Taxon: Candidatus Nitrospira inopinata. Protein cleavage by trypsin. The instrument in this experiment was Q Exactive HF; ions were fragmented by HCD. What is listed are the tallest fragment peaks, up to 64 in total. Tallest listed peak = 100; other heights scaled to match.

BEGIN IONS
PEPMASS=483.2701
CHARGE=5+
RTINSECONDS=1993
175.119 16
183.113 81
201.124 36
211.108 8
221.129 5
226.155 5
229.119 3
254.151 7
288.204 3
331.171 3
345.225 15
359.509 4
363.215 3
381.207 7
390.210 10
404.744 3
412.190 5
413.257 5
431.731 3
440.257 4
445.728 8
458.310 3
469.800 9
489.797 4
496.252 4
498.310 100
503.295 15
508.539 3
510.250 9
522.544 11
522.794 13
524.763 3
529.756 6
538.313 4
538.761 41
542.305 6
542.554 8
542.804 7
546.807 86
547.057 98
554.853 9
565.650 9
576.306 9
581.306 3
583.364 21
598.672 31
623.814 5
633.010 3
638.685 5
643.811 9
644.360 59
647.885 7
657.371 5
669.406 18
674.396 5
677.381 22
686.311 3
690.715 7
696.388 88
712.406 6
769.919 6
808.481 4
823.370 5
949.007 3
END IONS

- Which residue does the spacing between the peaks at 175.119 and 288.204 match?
  Gap 113.085: leucine or isoleucine (L/I), residue mass 113.084.

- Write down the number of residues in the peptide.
  Number of residues: 22.

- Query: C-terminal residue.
  Arginine, R.

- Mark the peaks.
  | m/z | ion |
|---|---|
| 175.119 | y1 |
| 201.124 | a2 |
| 211.108 | b2-H2O |
| 229.119 | b2 |
| 254.151 | int. VPG |
| 288.204 | y2 |
| 345.225 | y3 |
| 404.744 | y7-NH3²⁺ |
| 413.257 | y7²⁺ |
| 458.310 | y4 |
| 469.800 | y8²⁺ |
| 489.797 | y9-NH3²⁺ |
| 498.310 | y9²⁺ |
| 554.853 | y10²⁺ |
| 565.650 | y15³⁺ |
| 583.364 | y11²⁺ |
| 598.672 | y16³⁺ |
| 643.811 | b12-H2O²⁺ |
| 644.360 | y17³⁺ |
| 647.885 | y12²⁺ |
| 669.406 | y6 |
| 677.381 | y18³⁺ |
| 696.388 | y19³⁺ |
| 712.406 | y13²⁺ |
| 769.919 | y14²⁺ |
| 808.481 | y7-NH3 |

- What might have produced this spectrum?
  EVPGVHVRDEEGLGIRPNIGIR
Confidence: near certain, 99%

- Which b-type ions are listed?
  b2.

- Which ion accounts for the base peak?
  The m/z 498.310 peak is y9²⁺, meaning the last 9 residues (GIRPNIGIR), charge 2+.

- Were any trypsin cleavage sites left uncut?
  1 missed, following R8.